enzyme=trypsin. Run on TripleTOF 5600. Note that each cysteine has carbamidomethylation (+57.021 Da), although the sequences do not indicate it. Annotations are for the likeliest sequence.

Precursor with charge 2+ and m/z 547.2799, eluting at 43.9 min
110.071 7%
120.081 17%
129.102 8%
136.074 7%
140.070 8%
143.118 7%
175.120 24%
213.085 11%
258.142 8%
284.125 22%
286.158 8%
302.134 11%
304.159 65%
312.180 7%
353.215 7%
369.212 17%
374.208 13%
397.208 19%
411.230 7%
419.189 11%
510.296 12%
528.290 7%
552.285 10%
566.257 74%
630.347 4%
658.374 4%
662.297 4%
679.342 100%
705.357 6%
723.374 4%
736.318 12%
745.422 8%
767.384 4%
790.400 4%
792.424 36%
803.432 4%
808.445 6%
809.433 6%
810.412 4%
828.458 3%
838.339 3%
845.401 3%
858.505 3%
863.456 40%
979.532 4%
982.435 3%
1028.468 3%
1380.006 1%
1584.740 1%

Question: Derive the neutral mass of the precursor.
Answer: Neutral mass: 1092.545 Da; formula: (m/z − 1.00728) × 2.

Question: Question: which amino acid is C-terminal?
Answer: R (arginine).

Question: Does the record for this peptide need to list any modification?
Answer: No reportable modification.

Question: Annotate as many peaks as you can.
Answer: 175.120 = y1+ +R; 304.159 = y2+ +E; 419.189 = y3+ +D; 566.257 = y4+ +F; 679.342 = y5+ +L; 792.424 = y6+ +L; 863.456 = y7+ +A; 302.134 = b3+ +ETA; 790.400 = b7+; 213.085 = b2-H2O+; 284.125 = b3-H2O+; 397.208 = b4-H2O+; 510.296 = b5-H2O+; 120.081 = F immonium

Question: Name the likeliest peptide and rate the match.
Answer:
1. ETALLFDER	99%

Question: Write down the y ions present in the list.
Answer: y1, y2, y3, y4, y5, y6 and y7.

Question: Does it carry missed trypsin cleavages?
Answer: There are none.

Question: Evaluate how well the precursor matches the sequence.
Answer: Error in ppm: +0.1 (calculated m/z 547.2798).